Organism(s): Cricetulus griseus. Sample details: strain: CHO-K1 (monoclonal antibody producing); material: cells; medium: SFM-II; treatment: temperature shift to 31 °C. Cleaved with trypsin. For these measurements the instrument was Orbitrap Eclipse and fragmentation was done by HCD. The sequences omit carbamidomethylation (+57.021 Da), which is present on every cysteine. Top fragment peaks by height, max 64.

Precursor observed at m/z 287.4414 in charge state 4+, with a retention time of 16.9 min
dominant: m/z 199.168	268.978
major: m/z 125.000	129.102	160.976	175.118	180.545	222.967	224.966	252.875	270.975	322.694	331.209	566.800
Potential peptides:
* KKVHPAVVIR - high
Modified residues: none
Calculated mass: 1145.7397 Da
Error: -2.8 ppm
Order not shown by the fragments: V3-A6, V7-I9
Matched peaks: 175.118 (y1); 129.102 (b2++); 331.209 (b6++); 322.694 (b6-NH3++)